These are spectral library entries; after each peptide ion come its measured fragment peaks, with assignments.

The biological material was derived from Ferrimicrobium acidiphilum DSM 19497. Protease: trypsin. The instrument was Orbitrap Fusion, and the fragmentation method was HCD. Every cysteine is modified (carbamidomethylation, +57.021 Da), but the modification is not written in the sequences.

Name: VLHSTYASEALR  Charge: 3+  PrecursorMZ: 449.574
m/z=120.0803; relInt=42
m/z=136.0751; relInt=261; ann=imm Y
m/z=169.1333; relInt=38
m/z=173.3892; relInt=116
m/z=173.4076; relInt=30
m/z=175.1184; relInt=203; ann=y1
m/z=185.1644; relInt=40; ann=a2
m/z=189.0864; relInt=100; ann=internal-ST
m/z=212.6545; relInt=177
m/z=217.0814; relInt=87; ann=internal-SE
m/z=232.0740; relInt=34
m/z=232.1400; relInt=99
m/z=239.1499; relInt=66
m/z=251.1510; relInt=38; ann=internal-LH
m/z=256.1761; relInt=46
m/z=279.1575; relInt=33; ann=y5-H2O(2+)
m/z=280.1106; relInt=67
m/z=288.1617; relInt=37; ann=y5(2+)
m/z=288.2027; relInt=125; ann=y2
m/z=308.1060; relInt=44
m/z=314.6835; relInt=34
m/z=325.2344; relInt=39
m/z=328.1828; relInt=44
m/z=337.1866; relInt=233
m/z=347.1667; relInt=49
m/z=350.2165; relInt=144; ann=b3
m/z=359.2401; relInt=579; ann=y3
m/z=372.7047; relInt=56
m/z=372.8529; relInt=47
m/z=424.3015; relInt=44
m/z=430.6932; relInt=50
m/z=437.2499; relInt=58; ann=b4
m/z=442.9143; relInt=43
m/z=443.9067; relInt=35
m/z=452.2979; relInt=172
m/z=455.2779; relInt=54
m/z=470.2726; relInt=79; ann=y4-H2O
m/z=476.2101; relInt=46
m/z=488.2819; relInt=429; ann=y4
m/z=502.2794; relInt=64
m/z=520.2881; relInt=145; ann=b5-H2O
m/z=523.3365; relInt=59
m/z=531.3237; relInt=55
m/z=538.2983; relInt=108; ann=b5
m/z=550.2673; relInt=30
m/z=557.3042; relInt=96; ann=y5-H2O
m/z=558.2966; relInt=40
m/z=559.2877; relInt=47
m/z=575.3150; relInt=999; ann=y5
m/z=585.2967; relInt=34
m/z=591.3275; relInt=32
m/z=628.3548; relInt=128
m/z=646.3530; relInt=336; ann=y6
m/z=657.3358; relInt=31
m/z=660.2579; relInt=66
m/z=665.3374; relInt=41
m/z=673.3384; relInt=154
m/z=683.3527; relInt=194; ann=b6-H2O
m/z=701.3615; relInt=205; ann=b6
m/z=761.3066; relInt=111
m/z=772.4003; relInt=126; ann=b7
m/z=841.4202; relInt=65; ann=b8-H2O
m/z=860.3775; relInt=107
m/z=1007.4427; relInt=51
How sure: 0.99

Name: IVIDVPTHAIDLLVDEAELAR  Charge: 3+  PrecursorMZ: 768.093
m/z=173.3810; relInt=32
m/z=175.1185; relInt=38; ann=y1
m/z=185.1645; relInt=335; ann=a2
m/z=213.1594; relInt=280; ann=b2
m/z=246.1561; relInt=29; ann=y2
m/z=328.1864; relInt=57; ann=internal-VID
m/z=359.2404; relInt=58; ann=y3
m/z=427.2506; relInt=32
m/z=441.2716; relInt=86; ann=b4
m/z=488.2831; relInt=84; ann=y4
m/z=538.2861; relInt=29
m/z=540.3377; relInt=43; ann=b5
m/z=559.3200; relInt=155; ann=y5
m/z=587.8281; relInt=133; ann=b11(2+)
m/z=594.8314; relInt=32
m/z=621.3023; relInt=24
m/z=630.3735; relInt=49
m/z=635.3195; relInt=41
m/z=644.3685; relInt=95; ann=b12(2+)
m/z=644.8727; relInt=95; ann=b12(2+) isotope
m/z=688.3625; relInt=185; ann=y6
m/z=700.9081; relInt=29; ann=b13(2+)
m/z=734.3835; relInt=81
m/z=782.9180; relInt=48; ann=y14(2+)
m/z=803.3881; relInt=650; ann=y7
m/z=847.4689; relInt=58
m/z=849.4079; relInt=38
m/z=861.4769; relInt=34
m/z=873.4634; relInt=40; ann=y16-NH3(2+)
m/z=881.9683; relInt=268; ann=y16(2+)
m/z=882.4703; relInt=339; ann=y16(2+) isotope
m/z=902.4561; relInt=598; ann=y8
m/z=931.5041; relInt=171; ann=y17(2+)
m/z=932.0042; relInt=258; ann=y17(2+) isotope
m/z=946.5429; relInt=30; ann=b9
m/z=960.5324; relInt=26
m/z=962.4934; relInt=114
m/z=977.9740; relInt=48
m/z=989.0164; relInt=210; ann=y18(2+)
m/z=989.5173; relInt=287; ann=y18(2+) isotope
m/z=1015.5406; relInt=140; ann=y9
m/z=1016.5302; relInt=63
m/z=1036.5436; relInt=29; ann=y19-H2O(2+)
m/z=1037.0554; relInt=65
m/z=1043.4978; relInt=73
m/z=1045.5574; relInt=670; ann=y19(2+)
m/z=1046.0587; relInt=999; ann=y19(2+) isotope
m/z=1059.6112; relInt=48; ann=b10
m/z=1060.6273; relInt=53
m/z=1075.5765; relInt=138
m/z=1095.0917; relInt=74; ann=y20(2+)
m/z=1095.5917; relInt=122; ann=y20(2+) isotope
m/z=1128.6233; relInt=48; ann=y10
m/z=1174.6404; relInt=270; ann=b11
m/z=1188.6466; relInt=54
m/z=1243.6516; relInt=111; ann=y11
m/z=1287.7267; relInt=302; ann=b12
m/z=1289.7133; relInt=69
m/z=1290.6964; relInt=26
m/z=1356.7347; relInt=79; ann=y12
m/z=1400.8092; relInt=154; ann=b13
m/z=1402.7639; relInt=51
m/z=1427.7695; relInt=87; ann=y13
m/z=1763.9290; relInt=28
How sure: 0.99

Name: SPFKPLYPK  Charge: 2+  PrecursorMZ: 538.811
m/z=111.8171; relInt=107
m/z=122.0743; relInt=82
m/z=173.3962; relInt=999
m/z=231.4344; relInt=123
m/z=244.1661; relInt=429; ann=y2
m/z=260.8524; relInt=131
m/z=276.9433; relInt=124
m/z=289.5888; relInt=128
m/z=315.1851; relInt=130
m/z=357.7631; relInt=153
m/z=479.3195; relInt=181
m/z=495.2953; relInt=361; ann=y8(2+)
m/z=529.8098; relInt=187; ann=precursor-H2O(2+)
m/z=617.3636; relInt=405; ann=y5
m/z=670.1079; relInt=140
m/z=688.2844; relInt=153
m/z=833.4572; relInt=427; ann=b7
m/z=892.5352; relInt=193; ann=y7
How sure: 0.99

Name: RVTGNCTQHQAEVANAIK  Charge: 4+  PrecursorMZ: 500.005
m/z=186.0876; relInt=81; ann=internal-AN
m/z=256.1771; relInt=131; ann=b2
m/z=257.1248; relInt=127; ann=internal-ANA
m/z=260.1968; relInt=114; ann=y2
m/z=264.6489; relInt=84; ann=b5(2+)
m/z=273.1621; relInt=77
m/z=299.1621; relInt=96
m/z=327.1715; relInt=88
m/z=331.2347; relInt=110; ann=y3
m/z=341.1710; relInt=91
m/z=344.6643; relInt=86; ann=b6(2+)
m/z=356.1945; relInt=61; ann=internal-VANA
m/z=357.2244; relInt=145; ann=b3
m/z=370.2149; relInt=78
m/z=414.2461; relInt=460; ann=b4
m/z=425.5403; relInt=63
m/z=428.2492; relInt=70; ann=y4-NH3
m/z=431.2715; relInt=58
m/z=445.2773; relInt=379; ann=y4
m/z=464.4910; relInt=52
m/z=466.2089; relInt=53
m/z=468.2437; relInt=73
m/z=468.4964; relInt=103
m/z=472.7518; relInt=70
m/z=473.0002; relInt=54
m/z=473.2419; relInt=76
m/z=516.3140; relInt=999; ann=y5
m/z=519.2333; relInt=55; ann=b9-NH3(2+)
m/z=527.7462; relInt=154; ann=b9(2+)
m/z=528.2880; relInt=676; ann=b5
m/z=536.2592; relInt=114
m/z=538.2644; relInt=52
m/z=540.7945; relInt=176; ann=y10(2+)
m/z=545.3122; relInt=59
m/z=583.2627; relInt=261; ann=b10-NH3(2+)
m/z=587.3087; relInt=71
m/z=587.8022; relInt=62
m/z=591.7750; relInt=389; ann=b10(2+)
m/z=595.8170; relInt=169; ann=y11-H2O(2+)
m/z=596.3129; relInt=329; ann=y11-NH3(2+)
m/z=615.3823; relInt=706; ann=y6
m/z=618.7809; relInt=323; ann=b11-NH3(2+)
m/z=627.2928; relInt=505; ann=b11(2+)
m/z=637.8079; relInt=104
m/z=646.8391; relInt=59; ann=y12-NH3(2+)
m/z=655.3456; relInt=302; ann=y12(2+)
m/z=677.8161; relInt=100
m/z=678.3160; relInt=141
m/z=680.8508; relInt=153
m/z=683.3023; relInt=410; ann=b12-NH3(2+)
m/z=688.3224; relInt=105; ann=b6
m/z=691.8150; relInt=979; ann=b12(2+)
m/z=726.8539; relInt=74; ann=y13-NH3(2+)
m/z=732.8364; relInt=112; ann=b13-NH3(2+)
m/z=735.3609; relInt=180; ann=y13(2+)
m/z=741.3492; relInt=159; ann=b13(2+)
m/z=744.4240; relInt=282; ann=y7
m/z=815.4599; relInt=202; ann=y8
m/z=917.4244; relInt=105; ann=b8
m/z=926.5052; relInt=59
m/z=943.5179; relInt=123; ann=y9
m/z=1054.4792; relInt=63; ann=b9
m/z=1055.4547; relInt=52
m/z=1080.5726; relInt=66; ann=y10
How sure: 0.99

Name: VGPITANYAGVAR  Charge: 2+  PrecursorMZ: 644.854
m/z=127.0863; relInt=14; ann=internal-GP-CO
m/z=155.0812; relInt=36; ann=internal-GP
m/z=159.5085; relInt=14
m/z=173.3855; relInt=36
m/z=173.4042; relInt=32
m/z=174.8102; relInt=11
m/z=175.1188; relInt=14; ann=y1
m/z=183.1487; relInt=192; ann=internal-PI-CO
m/z=210.8787; relInt=10
m/z=211.1435; relInt=66; ann=internal-PI
m/z=218.4109; relInt=10
m/z=240.1707; relInt=42
m/z=246.1556; relInt=32; ann=y2
m/z=254.1495; relInt=59; ann=b3
m/z=268.1653; relInt=42; ann=internal-GPI
m/z=294.1817; relInt=19; ann=internal-PIT-H2O
m/z=312.1920; relInt=37; ann=internal-PIT
m/z=338.3643; relInt=11
m/z=339.2392; relInt=161; ann=a4
m/z=343.3443; relInt=10
m/z=351.2024; relInt=25
m/z=367.2334; relInt=48; ann=b4
m/z=369.2130; relInt=28; ann=internal-GPIT
m/z=402.2460; relInt=55; ann=y4
m/z=405.2528; relInt=14
m/z=422.2392; relInt=16
m/z=450.2704; relInt=40; ann=b5-H2O
m/z=468.2836; relInt=24; ann=b5
m/z=473.2837; relInt=116; ann=y5
m/z=521.3076; relInt=21; ann=b6-H2O
m/z=539.3210; relInt=27; ann=b6
m/z=547.8799; relInt=13
m/z=557.8049; relInt=62; ann=y11-H2O(2+)
m/z=566.7061; relInt=18
m/z=566.8096; relInt=683; ann=y11(2+)
m/z=566.9153; relInt=17
m/z=586.3125; relInt=35; ann=y12-H2O(2+)
m/z=595.3206; relInt=152; ann=y12(2+)
m/z=627.3326; relInt=21
m/z=635.8540; relInt=34; ann=precursor-H2O(2+)
m/z=636.3464; relInt=154; ann=y6
m/z=750.3906; relInt=295; ann=y7
m/z=799.3906; relInt=16; ann=b8-NH3
m/z=821.4270; relInt=473; ann=y8
m/z=887.4598; relInt=16; ann=b9
m/z=904.4653; relInt=23; ann=y9-H2O
m/z=922.4741; relInt=999; ann=y9
m/z=1035.5586; relInt=138; ann=y10
m/z=1132.6067; relInt=47; ann=y11
m/z=1189.6288; relInt=41; ann=y12
How sure: 0.99